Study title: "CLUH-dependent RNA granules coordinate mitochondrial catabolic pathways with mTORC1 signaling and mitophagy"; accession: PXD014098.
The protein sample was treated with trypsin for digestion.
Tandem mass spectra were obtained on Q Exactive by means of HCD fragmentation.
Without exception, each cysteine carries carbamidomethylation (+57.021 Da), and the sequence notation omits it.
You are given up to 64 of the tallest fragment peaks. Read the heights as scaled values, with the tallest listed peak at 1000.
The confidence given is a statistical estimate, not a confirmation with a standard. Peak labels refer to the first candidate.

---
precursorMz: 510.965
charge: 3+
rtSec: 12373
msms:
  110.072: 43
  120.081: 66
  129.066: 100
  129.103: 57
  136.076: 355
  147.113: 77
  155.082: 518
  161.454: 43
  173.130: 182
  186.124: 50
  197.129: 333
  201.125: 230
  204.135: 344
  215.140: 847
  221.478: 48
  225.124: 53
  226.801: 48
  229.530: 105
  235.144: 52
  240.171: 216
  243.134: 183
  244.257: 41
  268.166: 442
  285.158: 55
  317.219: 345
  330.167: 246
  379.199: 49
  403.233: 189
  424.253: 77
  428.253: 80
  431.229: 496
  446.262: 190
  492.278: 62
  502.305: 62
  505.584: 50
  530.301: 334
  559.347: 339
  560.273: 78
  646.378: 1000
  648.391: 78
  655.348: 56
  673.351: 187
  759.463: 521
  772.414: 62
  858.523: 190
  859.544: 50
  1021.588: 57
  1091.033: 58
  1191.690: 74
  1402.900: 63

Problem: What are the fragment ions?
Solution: y1 at 147.11; y2 at 204.14; y3 at 317.22; y4 at 446.26; y5 at 559.35; y6 at 646.38; y7 at 759.46; y8 at 858.52; y9 at 1021.59; y11 at 1191.69; b2 at 243.13; b6 at 673.35; y1-H2O at 129.10; y2-H2O at 186.12; y4-H2O at 428.25; b2-H2O at 225.12; b4-H2O at 379.20; b5-H2O at 492.28; b6-H2O at 655.35; a2 at 215.14; PG internal at 155.08; LS-CO internal at 173.13; LS internal at 201.13; IPG internal at 268.17; SLE internal at 330.17; PGIY internal at 431.23; PGIYV internal at 530.30; imm(Y) at 136.08

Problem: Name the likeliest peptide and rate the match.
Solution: EIPGIYVLSLEIGK 99%

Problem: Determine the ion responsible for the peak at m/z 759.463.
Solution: The annotation at m/z 759.463 is y7, which stands for the last 7 residues (LSLEIGK), charge 1+.

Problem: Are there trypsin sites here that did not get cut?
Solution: Missed sites: 0.